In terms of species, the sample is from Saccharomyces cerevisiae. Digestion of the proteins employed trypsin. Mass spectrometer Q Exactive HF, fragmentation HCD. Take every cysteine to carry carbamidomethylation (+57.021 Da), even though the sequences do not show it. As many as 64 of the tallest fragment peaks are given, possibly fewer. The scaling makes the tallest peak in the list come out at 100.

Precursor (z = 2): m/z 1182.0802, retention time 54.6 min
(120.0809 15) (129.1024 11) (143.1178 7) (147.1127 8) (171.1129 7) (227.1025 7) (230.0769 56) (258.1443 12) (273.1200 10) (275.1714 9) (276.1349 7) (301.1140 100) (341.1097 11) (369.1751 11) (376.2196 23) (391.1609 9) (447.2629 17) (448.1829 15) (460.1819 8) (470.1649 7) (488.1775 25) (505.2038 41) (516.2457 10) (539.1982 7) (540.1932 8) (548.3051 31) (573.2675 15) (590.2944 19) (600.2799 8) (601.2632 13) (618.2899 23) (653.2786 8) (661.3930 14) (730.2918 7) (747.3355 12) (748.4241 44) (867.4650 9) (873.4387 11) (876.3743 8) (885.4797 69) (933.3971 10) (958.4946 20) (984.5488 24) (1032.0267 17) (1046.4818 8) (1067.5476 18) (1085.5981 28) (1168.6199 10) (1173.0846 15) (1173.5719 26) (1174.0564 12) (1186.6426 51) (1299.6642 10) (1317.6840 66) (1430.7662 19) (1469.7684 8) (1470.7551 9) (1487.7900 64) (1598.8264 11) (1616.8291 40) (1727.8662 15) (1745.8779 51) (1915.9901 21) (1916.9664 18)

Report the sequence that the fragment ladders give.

The precursor appears at m/z 1182.0802 with charge 2+; its neutral mass is 2362.146 Da.

Start at 19.018 (water plus a proton) and follow the y series from the C-terminus:
y1 147.1127: +128.0949 = K
y2 275.1714: +128.0587 = Q
y3 376.2196: +101.0482 = T
y5 548.3051: +172.0855 = possibly A + T (order not shown)
y6 661.3930: +113.0879 = L/I
y7 748.4241: +87.0311 = S
y8 885.4797: +137.0556 = H
y9 984.5488: +99.0691 = V
y10 1085.5981: +101.0493 = T
y11 1186.6426: +101.0445 = T
y12 1317.6840: +131.0414 = M
y13 1430.7662: +113.0822 = L/I
y14 1487.7900: +57.0238 = G
y15 1616.8291: +129.0391 = E
y16 1745.8779: +129.0488 = E
y18 1915.9901: +170.1122 = possibly A + V, or G + L/I (order not shown)
Subtract the last y ion from the whole peptide (MH+): 447.16 = an unread stretch

b ions read from the N-terminal end; the starting point is a proton (1.007):
b2 230.0769: +229.0696 = possibly D + N (order not shown)
b3 301.1140: +71.0371 = A
b4 448.1829: +147.0689 = F
b5 505.2038: +57.0209 = G
b6 618.2899: +113.0861 = L/I
b7 747.3355: +129.0456 = E
b8 876.3743: +129.0388 = E
b9 933.3971: +57.0228 = G
b10 1046.4818: +113.0847 = L/I

So far the sequence reads <229.0696>AFGLEEGLMTTVHSL<172.0855>TQK, with masses in place of the unread parts. Any L could be I.

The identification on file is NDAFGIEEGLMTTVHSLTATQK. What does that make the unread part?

ND accounts for the 229.0696 gap (calc. 229.070).
TA accounts for the 172.0855 gap (calc. 172.085).
Peptide mass: 2362.147 Da (calculated).

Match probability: 99%
Peak labels: 147.11 y1 +K | 275.17 y2 +Q | 376.22 y3 +T | 548.31 y5 +TA | 661.39 y6 +L | 748.42 y7 +S | 885.48 y8 +H | 984.55 y9 +V | 1085.60 y10 +T | 1186.64 y11 +T | 1317.68 y12 +M | 1430.77 y13 +L | 1487.79 y14 +G | 1616.83 y15 +E | 1745.88 y16 +E | 873.44 y16^2 | 1915.99 y18 +GI | 958.49 y18^2 | 1032.03 y19^2 +F | 1067.55 y20^2 +A | 230.08 b2 +ND | 301.11 b3 +A | 448.18 b4 +F | 505.20 b5 +G | 618.29 b6 +I | 747.34 b7 +E | 876.37 b8 +E | 933.40 b9 +G | 1046.48 b10 +L | 129.10 y1-18 | 258.14 y2-17 | 867.47 y8-18 | 1299.66 y12-18 | 1469.77 y14-18 | 1470.76 y14-17 | 1598.83 y15-18 | 1727.87 y16-18 | 488.18 b5-17 | 600.28 b6-18 | 601.26 b6-17 | 273.12 a3 | 590.29 a6 | 1173.08 p-18^2 | 1173.57 p-17^2 | 143.12 internal GI-28 | 171.11 internal GI | 276.13 internal AFG | 391.16 internal DAFG | 120.08 immonium F